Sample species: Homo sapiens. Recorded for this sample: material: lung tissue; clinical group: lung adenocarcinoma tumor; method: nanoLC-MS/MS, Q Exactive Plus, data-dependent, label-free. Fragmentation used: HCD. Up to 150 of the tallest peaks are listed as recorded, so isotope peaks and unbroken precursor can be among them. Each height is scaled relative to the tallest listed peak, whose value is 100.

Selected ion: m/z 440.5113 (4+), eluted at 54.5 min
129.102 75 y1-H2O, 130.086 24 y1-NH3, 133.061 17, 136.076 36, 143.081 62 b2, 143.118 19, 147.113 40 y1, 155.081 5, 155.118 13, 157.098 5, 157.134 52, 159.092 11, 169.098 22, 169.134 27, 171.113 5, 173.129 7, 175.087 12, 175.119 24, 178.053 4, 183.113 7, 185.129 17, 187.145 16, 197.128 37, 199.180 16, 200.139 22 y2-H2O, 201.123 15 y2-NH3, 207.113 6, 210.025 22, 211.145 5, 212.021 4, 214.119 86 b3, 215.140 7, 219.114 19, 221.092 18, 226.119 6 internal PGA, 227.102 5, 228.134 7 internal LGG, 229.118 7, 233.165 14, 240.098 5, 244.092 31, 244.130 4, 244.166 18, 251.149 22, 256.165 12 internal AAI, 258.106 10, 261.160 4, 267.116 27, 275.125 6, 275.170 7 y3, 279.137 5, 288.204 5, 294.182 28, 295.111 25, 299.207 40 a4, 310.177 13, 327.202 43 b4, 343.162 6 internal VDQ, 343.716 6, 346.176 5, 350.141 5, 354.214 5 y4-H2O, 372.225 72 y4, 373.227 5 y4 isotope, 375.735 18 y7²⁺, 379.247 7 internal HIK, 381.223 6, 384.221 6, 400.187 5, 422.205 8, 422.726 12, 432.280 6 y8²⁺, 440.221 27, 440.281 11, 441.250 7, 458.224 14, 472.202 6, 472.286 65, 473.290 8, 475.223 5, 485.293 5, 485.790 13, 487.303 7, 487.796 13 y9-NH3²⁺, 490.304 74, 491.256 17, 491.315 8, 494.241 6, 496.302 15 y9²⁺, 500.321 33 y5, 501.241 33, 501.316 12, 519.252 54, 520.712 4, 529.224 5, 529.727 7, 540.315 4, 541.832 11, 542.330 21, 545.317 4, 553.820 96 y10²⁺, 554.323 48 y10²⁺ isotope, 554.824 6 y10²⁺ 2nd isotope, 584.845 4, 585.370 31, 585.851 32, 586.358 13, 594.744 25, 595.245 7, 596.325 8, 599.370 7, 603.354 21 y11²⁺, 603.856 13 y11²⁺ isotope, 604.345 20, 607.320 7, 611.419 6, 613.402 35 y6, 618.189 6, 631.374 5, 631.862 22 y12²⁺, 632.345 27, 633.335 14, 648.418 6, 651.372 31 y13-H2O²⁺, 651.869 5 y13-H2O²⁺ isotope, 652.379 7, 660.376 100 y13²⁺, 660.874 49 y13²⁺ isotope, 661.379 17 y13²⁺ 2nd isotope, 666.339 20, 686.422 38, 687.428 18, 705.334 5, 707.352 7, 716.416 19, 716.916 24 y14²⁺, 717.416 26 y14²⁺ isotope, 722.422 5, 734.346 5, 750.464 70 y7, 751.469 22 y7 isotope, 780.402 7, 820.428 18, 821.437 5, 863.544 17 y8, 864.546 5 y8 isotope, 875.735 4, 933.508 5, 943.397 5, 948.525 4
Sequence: AAAILGGVDQIHIKPGAK
Assignment confidence: almost certain, 99%
Modified residues: none
Elemental formula: C79H135N23O22
Calculated monoisotopic mass: 1758.0152 Da
Cleavages seen: 15 of 17
Protein: rRNA 2'-O-methyltransferase fibrillarin (FBL, P22087)
Protein's organism: Homo sapiens